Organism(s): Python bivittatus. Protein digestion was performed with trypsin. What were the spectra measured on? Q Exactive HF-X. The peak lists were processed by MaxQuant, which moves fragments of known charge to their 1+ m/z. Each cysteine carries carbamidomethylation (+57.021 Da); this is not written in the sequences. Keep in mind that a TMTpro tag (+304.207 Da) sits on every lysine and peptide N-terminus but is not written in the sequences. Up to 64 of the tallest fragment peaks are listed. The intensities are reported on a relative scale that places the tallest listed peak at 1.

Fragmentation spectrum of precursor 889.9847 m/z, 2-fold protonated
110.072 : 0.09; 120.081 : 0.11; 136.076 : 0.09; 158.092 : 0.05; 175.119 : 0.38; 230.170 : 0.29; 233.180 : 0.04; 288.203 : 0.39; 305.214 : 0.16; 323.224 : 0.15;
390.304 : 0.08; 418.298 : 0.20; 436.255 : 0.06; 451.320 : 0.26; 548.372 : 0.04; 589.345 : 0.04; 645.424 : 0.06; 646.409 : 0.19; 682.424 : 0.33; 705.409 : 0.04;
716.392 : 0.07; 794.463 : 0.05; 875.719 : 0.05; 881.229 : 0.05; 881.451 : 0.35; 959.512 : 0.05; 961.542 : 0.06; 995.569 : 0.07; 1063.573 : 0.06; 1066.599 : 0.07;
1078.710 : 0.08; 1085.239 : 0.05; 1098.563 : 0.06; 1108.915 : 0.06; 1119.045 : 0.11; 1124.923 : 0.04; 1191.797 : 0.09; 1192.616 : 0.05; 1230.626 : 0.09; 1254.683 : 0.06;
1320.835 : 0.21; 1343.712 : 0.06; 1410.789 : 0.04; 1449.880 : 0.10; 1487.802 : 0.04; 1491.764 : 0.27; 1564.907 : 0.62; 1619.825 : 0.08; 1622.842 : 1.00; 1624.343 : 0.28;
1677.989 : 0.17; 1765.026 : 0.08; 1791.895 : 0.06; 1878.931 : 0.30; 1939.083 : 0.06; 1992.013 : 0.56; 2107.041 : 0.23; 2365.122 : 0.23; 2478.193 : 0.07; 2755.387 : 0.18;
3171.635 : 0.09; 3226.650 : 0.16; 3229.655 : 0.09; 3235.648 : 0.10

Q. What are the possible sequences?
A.
* MLGQLTDQ[Deamidated]LADLR 0.99

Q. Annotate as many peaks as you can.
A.
mz,ion
175.119,y1+
288.203,y2+
716.392,y6+
1230.626,y11+
1343.712,y12+
436.255,b1+
1063.573,b7+
1192.616,b8+
1491.764,b11+
158.092,y1-NH3+
305.214,whole tag

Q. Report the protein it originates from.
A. Vinculin (VCL, A0A9F2N7E9), residues 327 to 339.

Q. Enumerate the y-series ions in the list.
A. y1, y2, y6, y11 and y12.

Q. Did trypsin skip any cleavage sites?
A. No missed cleavages.